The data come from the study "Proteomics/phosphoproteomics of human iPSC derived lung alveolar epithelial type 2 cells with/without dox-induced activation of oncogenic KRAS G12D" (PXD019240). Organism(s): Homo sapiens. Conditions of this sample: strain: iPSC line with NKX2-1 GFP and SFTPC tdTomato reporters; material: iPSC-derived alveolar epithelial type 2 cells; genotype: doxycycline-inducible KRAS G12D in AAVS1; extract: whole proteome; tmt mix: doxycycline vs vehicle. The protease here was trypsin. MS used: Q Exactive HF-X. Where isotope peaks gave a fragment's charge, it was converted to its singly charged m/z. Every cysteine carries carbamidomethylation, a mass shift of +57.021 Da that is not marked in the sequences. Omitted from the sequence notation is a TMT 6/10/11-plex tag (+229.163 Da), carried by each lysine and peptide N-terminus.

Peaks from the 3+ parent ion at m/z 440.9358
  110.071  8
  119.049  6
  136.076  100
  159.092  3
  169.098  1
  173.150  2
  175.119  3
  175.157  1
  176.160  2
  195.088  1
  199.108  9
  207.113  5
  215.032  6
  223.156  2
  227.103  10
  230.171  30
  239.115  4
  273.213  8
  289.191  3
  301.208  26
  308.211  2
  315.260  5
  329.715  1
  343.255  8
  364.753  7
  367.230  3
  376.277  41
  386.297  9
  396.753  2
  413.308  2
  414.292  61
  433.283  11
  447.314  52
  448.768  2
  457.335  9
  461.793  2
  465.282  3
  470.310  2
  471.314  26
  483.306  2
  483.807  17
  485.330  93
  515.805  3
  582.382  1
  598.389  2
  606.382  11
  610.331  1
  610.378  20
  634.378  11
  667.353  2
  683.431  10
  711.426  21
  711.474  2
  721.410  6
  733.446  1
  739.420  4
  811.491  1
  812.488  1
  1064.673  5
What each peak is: y1 376.277, y2 447.314, y3 610.378, y4 739.420, b1 301.208, b2 414.292, b3 485.330, b4 582.382, b5 711.426, y4-H2O 721.410, a1 273.213, a2 386.297, a3 457.335, a5 683.431, int. AP 169.098, int. PE-CO 199.108, int. PE 227.103, imm(Y) 136.076, intact tag 230.171
Likeliest peptide: ALAPEYAK 0.99
Modified residues: only the fixed ones | Calculated mass: 1319.7855 Da | Backbone bonds with an ion: 7 of 7 | Precursor neutral mass: 1319.786 Da